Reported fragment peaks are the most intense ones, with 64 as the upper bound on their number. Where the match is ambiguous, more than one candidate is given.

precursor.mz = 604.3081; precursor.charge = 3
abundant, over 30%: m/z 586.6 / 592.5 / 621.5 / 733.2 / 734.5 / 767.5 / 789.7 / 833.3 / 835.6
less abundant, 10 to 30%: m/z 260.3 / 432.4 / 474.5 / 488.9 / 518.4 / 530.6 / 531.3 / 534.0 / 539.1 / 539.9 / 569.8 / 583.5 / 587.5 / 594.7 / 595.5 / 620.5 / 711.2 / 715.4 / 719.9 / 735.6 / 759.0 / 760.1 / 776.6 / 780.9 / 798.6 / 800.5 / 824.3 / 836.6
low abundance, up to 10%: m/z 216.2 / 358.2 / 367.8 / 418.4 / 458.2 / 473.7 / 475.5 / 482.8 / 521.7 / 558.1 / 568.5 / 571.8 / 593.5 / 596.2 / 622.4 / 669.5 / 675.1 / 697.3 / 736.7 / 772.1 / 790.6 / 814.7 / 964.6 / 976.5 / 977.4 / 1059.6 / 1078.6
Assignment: SQDTSTLNETLM[Oxidation]TLLK, confident
Modified residues: oxidation on M12 | Molecular formula: C75H131N19O30S | Calculated mass: 1809.9030 Da | Explained intensity: 50% | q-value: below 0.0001 | Observed mass: 1809.902 Da | Residues the ladder does not order: S1-Q2, D3-T4, S5-T6
Peak assignments:
m/z 216.2: b(2)
m/z 260.3: y(2)
m/z 418.4: y(7)^2
m/z 432.4: b(4)
m/z 474.5: y(4)
m/z 482.8: y(8)^2
m/z 488.9: b(9)^2
m/z 596.2: b(11)^2 or y(10)^2
m/z 620.5: b(6)
m/z 621.5: y(5)
m/z 622.4: y(5) 13C
m/z 669.5: b(12)^2
m/z 715.4: b(7)-H2O
m/z 719.9: b(13)^2
m/z 733.2: b(7)
m/z 734.5: y(6)
m/z 735.6: y(6) 13C
m/z 767.5: b(14)-H2O^2
m/z 776.6: b(14)^2
m/z 789.7: y(14)-H2O^2
m/z 798.6: y(14)^2
m/z 833.3: b(15)^2
m/z 835.6: y(7)
m/z 836.6: y(7) 13C
m/z 964.6: y(8)
m/z 976.5: b(9)
m/z 1059.6: b(10)-H2O
m/z 1078.6: y(9)

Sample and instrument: The study covers Bathymodiolus thermophilus and Bathymodiolus azoricus. Sample details: material: gill tissue. Cleavage enzyme: trypsin. Expect fragment mass errors of up to 0.5 m/z.